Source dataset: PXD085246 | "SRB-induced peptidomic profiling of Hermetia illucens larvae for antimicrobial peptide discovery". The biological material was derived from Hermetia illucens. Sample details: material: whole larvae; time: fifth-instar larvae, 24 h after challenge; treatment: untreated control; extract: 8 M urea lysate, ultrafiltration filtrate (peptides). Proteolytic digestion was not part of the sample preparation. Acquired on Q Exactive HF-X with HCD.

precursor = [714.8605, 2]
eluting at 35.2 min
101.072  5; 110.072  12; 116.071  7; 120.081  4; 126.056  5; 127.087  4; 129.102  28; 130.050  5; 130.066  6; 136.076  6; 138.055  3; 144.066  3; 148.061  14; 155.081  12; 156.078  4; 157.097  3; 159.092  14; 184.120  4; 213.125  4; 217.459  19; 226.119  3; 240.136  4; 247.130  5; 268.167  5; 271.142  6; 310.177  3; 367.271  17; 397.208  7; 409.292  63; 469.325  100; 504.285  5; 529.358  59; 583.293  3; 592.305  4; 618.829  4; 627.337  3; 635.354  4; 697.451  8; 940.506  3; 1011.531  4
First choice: PGIEKQTWANGVE
Probability: 99%
Runners-up: nothing close
PTMs: none | Chemical formula: C63H97N17O21 | Monoisotopic mass: 1427.7045 Da | Mass error: +1.4 ppm | Intensity explained: 18% | Bonds covered: 7 of 12 | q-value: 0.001 | From protein: Ferritin (HERILL_LOCUS8193, A0A7R8USN4) | Species: Hermetia illucens | Precursor neutral mass: 1427.706 Da | Order taken from the database: P1-G2, K5-W8, N10-G11
Ions assigned:
148.061: y1+
247.130: y2+
155.081: b2+
268.167: b3+
397.208: b4+
940.506: b8+
1011.531: b9+
130.050: y1-H2O+
635.354: b6-H2O+
583.293: b11-NH3++
127.087: a2+
101.072: Q immonium
159.092: W immonium